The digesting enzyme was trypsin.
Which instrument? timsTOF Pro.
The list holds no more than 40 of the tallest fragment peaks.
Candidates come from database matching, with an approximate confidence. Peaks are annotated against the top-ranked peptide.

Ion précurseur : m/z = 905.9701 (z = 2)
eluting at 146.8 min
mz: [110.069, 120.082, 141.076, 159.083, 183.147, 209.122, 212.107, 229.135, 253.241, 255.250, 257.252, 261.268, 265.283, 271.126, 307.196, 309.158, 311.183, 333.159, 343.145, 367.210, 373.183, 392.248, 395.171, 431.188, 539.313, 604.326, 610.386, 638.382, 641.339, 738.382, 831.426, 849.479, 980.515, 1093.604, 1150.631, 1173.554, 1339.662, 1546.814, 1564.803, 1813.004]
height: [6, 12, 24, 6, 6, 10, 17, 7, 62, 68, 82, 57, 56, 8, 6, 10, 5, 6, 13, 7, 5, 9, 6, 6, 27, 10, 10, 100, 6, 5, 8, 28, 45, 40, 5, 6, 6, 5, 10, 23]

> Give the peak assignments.
  120.08 immonium F
  343.15 internal PNM
  392.25 b1
  539.31 b2
  610.39 a3
  638.38 b3
  831.43 y9
  849.48 b5
  980.52 b6
  1093.60 b7
  1150.63 b8
  1173.55 y12
  1546.81 b13-H2O
  1564.80 b13

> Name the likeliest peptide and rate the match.
(tmtpro)-SFVPNMIGGASQADL
Confidence: very strong
Alternative assignments: n/a

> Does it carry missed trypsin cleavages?
No missed sites.

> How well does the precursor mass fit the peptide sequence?
The calculated m/z comes out at 905.9701, for an error of 0.0 ppm.

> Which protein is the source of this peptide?
G1 to S phase transition 1 (Gspt1, A0A8C2QF63), residues 298 to 312; number of other genes with the same peptide: 2.